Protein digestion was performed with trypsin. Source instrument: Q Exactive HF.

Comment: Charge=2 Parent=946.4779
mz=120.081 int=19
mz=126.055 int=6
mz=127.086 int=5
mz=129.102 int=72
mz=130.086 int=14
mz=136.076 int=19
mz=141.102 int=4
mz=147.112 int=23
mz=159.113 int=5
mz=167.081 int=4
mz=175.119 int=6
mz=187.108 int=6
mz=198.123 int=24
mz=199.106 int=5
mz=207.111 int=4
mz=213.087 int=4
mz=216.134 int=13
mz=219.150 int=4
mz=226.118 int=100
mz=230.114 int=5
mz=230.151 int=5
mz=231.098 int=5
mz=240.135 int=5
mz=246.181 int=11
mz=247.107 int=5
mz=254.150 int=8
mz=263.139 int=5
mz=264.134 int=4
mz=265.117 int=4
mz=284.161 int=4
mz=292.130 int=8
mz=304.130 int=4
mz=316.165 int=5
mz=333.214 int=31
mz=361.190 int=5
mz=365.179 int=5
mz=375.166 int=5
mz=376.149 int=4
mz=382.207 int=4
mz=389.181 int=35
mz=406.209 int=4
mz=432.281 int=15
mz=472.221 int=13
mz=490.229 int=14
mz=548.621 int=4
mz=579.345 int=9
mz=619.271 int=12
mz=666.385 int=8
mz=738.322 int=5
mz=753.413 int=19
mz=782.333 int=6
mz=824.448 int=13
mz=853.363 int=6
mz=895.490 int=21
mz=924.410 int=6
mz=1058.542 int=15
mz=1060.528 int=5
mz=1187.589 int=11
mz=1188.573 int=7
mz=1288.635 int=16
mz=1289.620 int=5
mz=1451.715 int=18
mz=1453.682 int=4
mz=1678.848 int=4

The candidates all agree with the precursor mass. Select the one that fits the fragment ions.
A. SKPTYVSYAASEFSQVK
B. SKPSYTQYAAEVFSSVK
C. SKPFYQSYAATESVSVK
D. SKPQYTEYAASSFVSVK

Answer: D (SKPQYTEYAASSFVSVK). Per candidate, the matched b and y ions number 3 for A, 5 for B, 5 for C and 14 for D.

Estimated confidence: 0.99
Interpreted peaks:
147.11  y1
246.18  y2
333.21  y3
432.28  y4
579.35  y5
666.39  y6
753.41  y7
824.45  y8
895.49  y9
1058.54  y10
1187.59  y11
1288.64  y12
1451.72  y13
216.13  b2
129.10  y1-H2O
130.09  y1-NH3
198.12  b2-H2O
199.11  b2-NH3
490.23  b8-H2O++
159.11  internal VS-CO
187.11  internal VS
213.09  internal TE-H2O
226.12  internal PQ
230.11  internal AAS
231.10  internal TE
247.11  internal YT-H2O
264.13  internal QY-CO
265.12  internal YT
292.13  internal QY
389.18  internal PQY
619.27  internal PQYTE
782.33  internal PQYTEY
120.08  immonium F
136.08  immonium Y